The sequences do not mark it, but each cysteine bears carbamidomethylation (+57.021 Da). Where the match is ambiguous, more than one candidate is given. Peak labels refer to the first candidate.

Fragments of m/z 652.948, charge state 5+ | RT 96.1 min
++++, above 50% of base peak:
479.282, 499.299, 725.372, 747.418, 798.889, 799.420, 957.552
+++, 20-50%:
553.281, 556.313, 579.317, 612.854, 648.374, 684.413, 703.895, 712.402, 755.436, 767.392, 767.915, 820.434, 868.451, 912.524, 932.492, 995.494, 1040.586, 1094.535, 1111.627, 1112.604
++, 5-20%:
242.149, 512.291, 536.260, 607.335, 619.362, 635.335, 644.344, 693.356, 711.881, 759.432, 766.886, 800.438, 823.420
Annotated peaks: {"499.299": "y4", "684.413": "y6", "912.524": "y8", "1040.586": "y9", "1111.627": "y10", "556.313": "y10(2+)", "612.854": "y11(2+)", "648.374": "y12(2+)", "712.402": "y13(2+)", "725.372": "b13(2+)", "798.889": "b14(2+)", "703.895": "y13-NH3(2+)", "767.915": "y14-NH3(2+)"}
Possible sequences:
#1 KKKPVEFGSADDFM[Oxidation]LQQAIAQLDGKPVQR: 90%
Modified residues: oxidation on M14
Calculated mass: 3259.7023 Da
Intensity explained: 37%
Bonds covered: 10 of 28
Protein match: C-terminal processing peptidase (ctpA, Q1LRU0)
Protein positions: 446-474
Measured neutral mass: 3259.704 Da
Residues whose order the peaks leave open: K1-F13, L15-Q16, L22-D23, G24-K25, P26-R29

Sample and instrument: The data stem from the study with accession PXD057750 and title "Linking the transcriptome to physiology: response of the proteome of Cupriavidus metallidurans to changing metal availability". Origin (species): Cupriavidus metallidurans CH34. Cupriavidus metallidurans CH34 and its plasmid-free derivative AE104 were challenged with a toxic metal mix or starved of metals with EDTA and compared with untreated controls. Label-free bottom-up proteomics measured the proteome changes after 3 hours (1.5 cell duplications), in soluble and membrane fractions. Proteins were digested with trypsin. Spectra were acquired by HCD fragmentation; the instrument was Orbitrap Exploris 480.